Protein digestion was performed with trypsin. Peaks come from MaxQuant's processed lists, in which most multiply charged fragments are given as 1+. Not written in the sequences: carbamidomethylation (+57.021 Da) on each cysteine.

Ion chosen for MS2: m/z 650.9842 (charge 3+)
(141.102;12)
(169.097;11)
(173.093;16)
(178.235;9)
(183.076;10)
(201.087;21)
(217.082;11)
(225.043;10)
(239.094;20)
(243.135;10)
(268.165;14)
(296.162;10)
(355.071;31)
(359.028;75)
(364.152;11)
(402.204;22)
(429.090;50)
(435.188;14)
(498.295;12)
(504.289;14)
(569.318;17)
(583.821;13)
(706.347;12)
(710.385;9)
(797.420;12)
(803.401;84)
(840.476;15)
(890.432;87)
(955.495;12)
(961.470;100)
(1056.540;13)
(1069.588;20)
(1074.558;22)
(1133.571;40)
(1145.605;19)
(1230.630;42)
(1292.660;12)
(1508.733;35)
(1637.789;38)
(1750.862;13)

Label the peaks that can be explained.
504.289,y4
706.347,y6 +SD
803.401,y7 +P
402.204,y7^2
890.432,y8 +S
961.470,y9 +A
1074.558,y10 +I
1292.660,y12 +FA
1508.733,y14 +SE
1637.789,y15 +E
1750.862,y16 +I
201.087,b2 +EA
1056.540,y10-H2O
183.076,b2-H2O
296.162,b3-H2O
173.093,a2
217.082,ES internal
243.135,IE internal
364.152,SEF internal
435.188,SEFA internal

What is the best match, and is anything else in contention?
EAIESEFAIASPSDSNRK - 99%

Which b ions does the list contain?
b2.

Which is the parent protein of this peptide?
Nardilysin isoform X1 (LOC118274568, A0A9R0EWH1, Spodoptera frugiperda), residues 283 to 300 (shared; other genes: 2).

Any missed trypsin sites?
Uncut after R17; total 1.

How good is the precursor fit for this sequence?
Against the calculated m/z of 650.9850, the error is -1.2 ppm.